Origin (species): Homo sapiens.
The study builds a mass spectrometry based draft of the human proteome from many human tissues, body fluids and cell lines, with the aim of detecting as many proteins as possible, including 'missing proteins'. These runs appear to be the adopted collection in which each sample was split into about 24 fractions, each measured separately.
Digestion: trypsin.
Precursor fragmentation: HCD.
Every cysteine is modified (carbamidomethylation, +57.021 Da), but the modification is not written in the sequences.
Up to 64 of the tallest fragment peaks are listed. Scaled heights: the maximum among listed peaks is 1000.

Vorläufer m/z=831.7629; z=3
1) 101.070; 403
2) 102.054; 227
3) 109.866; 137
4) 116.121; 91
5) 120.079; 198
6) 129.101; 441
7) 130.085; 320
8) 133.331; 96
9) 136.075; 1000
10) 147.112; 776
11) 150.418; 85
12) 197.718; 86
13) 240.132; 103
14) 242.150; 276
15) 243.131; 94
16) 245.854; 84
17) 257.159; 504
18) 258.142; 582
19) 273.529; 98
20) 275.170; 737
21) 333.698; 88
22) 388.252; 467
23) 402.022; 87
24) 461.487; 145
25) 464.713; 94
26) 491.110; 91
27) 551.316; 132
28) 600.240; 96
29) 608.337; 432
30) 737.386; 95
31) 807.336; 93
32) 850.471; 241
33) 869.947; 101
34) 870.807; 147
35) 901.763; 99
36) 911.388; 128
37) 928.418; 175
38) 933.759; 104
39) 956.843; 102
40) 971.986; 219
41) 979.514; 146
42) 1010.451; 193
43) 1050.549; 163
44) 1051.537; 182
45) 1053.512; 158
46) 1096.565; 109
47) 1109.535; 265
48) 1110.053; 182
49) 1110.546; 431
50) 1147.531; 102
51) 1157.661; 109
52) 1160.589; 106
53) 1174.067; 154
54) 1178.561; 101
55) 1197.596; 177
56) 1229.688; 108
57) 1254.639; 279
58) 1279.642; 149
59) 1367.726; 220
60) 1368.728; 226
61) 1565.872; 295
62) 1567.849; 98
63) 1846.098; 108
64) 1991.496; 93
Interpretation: (ac)-DRQGRASDVVLGFAELEGYLQK
Conf.: high
Formula: C109H173N31O36; Calculated monoisotopic mass: 2492.2660 Da; Intensity explained: 78%; Measured neutral mass: 2492.267 Da; Order taken from the database: D1-D8
Annotation:
* 101.070 = immonium Q
* 102.054 = immonium E
* 120.079 = immonium F
* 129.101 = y1-18
* 130.085 = y1-17
* 136.075 = immonium Y
* 147.112 = y1
* 242.150 = int(LQ)
* 243.131 = int(EL)
* 257.159 = y2-18
* 258.142 = y2-17
* 275.170 = y2
* 388.252 = y3
* 464.713 = b8^2
* 551.316 = y4
* 608.337 = y5
* 737.386 = y6
* 850.471 = y7
* 869.947 = b16-18^2
* 911.388 = b8-17
* 928.418 = b8
* 971.986 = b18^2
* 979.514 = y8
* 1010.451 = b9-17
* 1050.549 = y9
* 1053.512 = b19^2
* 1109.535 = b10-17
* 1110.053 = b20^2
* 1110.546 = b20^2+i
* 1174.067 = b21^2
* 1197.596 = y10
* 1254.639 = y11
* 1279.642 = b12-17
* 1367.726 = y12
* 1368.728 = y12+i
* 1565.872 = y14